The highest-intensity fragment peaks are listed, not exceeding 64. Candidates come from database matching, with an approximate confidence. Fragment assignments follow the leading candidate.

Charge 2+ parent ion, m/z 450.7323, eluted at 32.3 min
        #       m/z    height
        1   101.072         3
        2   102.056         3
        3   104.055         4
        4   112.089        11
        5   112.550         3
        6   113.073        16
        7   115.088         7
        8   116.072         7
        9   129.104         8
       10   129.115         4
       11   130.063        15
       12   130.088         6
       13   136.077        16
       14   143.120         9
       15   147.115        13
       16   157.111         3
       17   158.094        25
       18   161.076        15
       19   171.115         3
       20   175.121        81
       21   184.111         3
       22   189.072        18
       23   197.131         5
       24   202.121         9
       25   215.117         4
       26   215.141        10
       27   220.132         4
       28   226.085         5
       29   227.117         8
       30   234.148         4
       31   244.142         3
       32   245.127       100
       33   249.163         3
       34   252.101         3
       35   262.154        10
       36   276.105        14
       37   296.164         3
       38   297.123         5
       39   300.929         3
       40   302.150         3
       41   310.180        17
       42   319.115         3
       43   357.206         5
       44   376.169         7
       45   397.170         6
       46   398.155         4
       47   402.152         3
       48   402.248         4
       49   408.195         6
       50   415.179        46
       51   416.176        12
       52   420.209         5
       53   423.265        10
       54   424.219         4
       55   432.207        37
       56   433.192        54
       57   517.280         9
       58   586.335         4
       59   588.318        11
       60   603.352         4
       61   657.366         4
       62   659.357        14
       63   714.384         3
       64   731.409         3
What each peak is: 147.115 (y1 +K), 310.180 (y2 +Y), 423.265 (y3 +I), 586.335 (y4 +Y), 657.366 (y5 +A), 129.104 (y1-18), 130.088 (y1-17), 226.085 (b2-18), 297.123 (b3-18), 102.056 (a1), 136.077 (imm(Y))
Peptide candidates:
1. ENAYIYK (good)
Mods: none
Formula: C42H61N9O13
Precursor error: +12.4 ppm
Bonds covered: 5 of 6
Observed mass: 899.450 Da
Order taken from the database: E1-N2

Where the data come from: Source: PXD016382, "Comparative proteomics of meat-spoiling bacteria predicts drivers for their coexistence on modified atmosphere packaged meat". Recorded for this sample: material: bacterial cells; medium: meat simulation medium; time: exponential growth phase. Digestion of the proteins employed trypsin. Instrument and fragmentation method: Q Exactive HF-X, HCD.